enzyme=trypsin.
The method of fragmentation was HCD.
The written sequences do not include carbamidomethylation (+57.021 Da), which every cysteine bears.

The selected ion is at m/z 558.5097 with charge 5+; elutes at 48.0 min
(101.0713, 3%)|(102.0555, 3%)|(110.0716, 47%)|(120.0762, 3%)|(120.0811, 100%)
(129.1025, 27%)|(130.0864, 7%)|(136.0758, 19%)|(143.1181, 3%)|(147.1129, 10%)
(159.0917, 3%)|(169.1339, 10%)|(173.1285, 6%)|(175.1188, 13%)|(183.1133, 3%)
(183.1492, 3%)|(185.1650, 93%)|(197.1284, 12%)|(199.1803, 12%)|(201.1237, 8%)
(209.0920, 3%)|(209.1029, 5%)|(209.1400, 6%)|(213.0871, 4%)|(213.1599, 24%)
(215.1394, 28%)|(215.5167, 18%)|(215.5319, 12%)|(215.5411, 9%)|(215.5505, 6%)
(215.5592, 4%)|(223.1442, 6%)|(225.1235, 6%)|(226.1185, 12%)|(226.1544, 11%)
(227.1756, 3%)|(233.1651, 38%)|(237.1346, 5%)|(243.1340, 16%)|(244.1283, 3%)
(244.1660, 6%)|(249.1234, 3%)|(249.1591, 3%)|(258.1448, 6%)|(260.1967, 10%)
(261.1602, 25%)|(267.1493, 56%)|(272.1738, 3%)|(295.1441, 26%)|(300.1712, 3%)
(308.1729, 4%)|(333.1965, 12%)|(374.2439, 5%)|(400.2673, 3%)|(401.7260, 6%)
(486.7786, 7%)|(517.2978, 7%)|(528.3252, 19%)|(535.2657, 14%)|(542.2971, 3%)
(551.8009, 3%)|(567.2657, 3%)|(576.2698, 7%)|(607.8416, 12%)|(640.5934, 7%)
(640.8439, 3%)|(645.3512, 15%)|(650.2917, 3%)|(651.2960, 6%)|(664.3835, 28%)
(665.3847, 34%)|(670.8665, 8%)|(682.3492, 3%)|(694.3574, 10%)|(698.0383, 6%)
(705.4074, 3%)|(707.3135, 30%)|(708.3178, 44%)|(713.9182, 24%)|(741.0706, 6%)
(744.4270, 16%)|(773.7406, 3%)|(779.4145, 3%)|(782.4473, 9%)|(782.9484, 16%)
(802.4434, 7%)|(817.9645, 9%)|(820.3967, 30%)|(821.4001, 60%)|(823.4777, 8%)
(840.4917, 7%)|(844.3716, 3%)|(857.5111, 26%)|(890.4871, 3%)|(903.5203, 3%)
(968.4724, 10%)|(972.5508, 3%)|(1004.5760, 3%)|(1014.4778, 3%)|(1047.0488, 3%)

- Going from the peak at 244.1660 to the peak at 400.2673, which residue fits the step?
  Between the peaks lies a gap of 156.1013, matching arginine (R), for which the residue mass is 156.1011.

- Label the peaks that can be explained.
  m/z 147.1129: y1+ +K
m/z 244.1660: y2+ +P
m/z 400.2673: y3+ +R
m/z 528.3252: y4+ +Q
m/z 665.3847: y5+ +H
m/z 333.1965: y5++
m/z 802.4434: y6+ +H
m/z 401.7260: y6++
m/z 972.5508: y8+ +GL
m/z 486.7786: y8++
m/z 607.8416: y10++ +LE
m/z 664.3835: y11++ +L
m/z 713.9182: y12++ +V
m/z 782.4473: y13++ +H
m/z 817.9645: y14++ +A
m/z 698.0383: y18+++
m/z 213.1599: b2+ +VI
m/z 129.1025: y1-H2O+
m/z 130.0864: y1-NH3+
m/z 226.1544: y2-H2O+
m/z 542.2971: y9-H2O++
m/z 705.4074: y12-NH3++
m/z 779.4145: b14-NH3++
m/z 185.1650: a2+
m/z 308.1729: internal VAH
m/z 101.0713: immonium Q
m/z 102.0555: immonium E
m/z 110.0716: immonium H
m/z 782.9484: y13++ M+1

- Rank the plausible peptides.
  VIELNKDENVAHVLLEGLHHQRPK
Assignment confidence: 99%
Probable second peptide in the scan: FFLGDLCSR [z=2] - y1+ 175.1188, b2+ 295.1441, y4+ 535.2657, y5+ 650.2917, y6+ 707.3135, y7+ 820.3967